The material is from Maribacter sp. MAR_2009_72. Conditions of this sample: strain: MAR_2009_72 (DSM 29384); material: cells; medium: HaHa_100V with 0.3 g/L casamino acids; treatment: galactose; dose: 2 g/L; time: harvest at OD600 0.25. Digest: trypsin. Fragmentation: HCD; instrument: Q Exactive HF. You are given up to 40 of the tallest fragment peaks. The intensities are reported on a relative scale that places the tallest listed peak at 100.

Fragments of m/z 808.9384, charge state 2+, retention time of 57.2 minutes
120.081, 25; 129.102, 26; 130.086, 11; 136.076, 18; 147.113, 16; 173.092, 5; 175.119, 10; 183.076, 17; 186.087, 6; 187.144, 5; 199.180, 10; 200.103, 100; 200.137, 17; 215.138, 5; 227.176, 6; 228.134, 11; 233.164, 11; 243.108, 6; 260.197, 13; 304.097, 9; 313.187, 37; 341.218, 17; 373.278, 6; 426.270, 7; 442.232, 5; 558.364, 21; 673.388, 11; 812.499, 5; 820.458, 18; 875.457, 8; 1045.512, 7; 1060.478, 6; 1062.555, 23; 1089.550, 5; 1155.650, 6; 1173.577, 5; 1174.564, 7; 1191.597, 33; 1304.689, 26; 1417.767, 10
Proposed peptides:
1. AQILENQFDGQLLK 0.99
Modified residues: none
Calculated mass: 1615.8570 Da
Precursor error: +3.3 ppm
Bonds covered: 10 of 13
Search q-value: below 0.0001
Fragment annotation:
120.081  imm. F
129.102  y1-H2O
130.086  y1-NH3
147.113  y1
183.076  b2-NH3
186.087  GQ internal
199.180  IL-CO internal
200.103  b2
227.176  IL internal
243.108  NQ internal
260.197  y2
313.187  b3
373.278  y3
426.270  b4
558.364  y5
673.388  y6
820.458  y7
1062.555  y9
1173.577  y10-H2O
1174.564  y10-NH3
1191.597  y10
1304.689  y11
1417.767  y12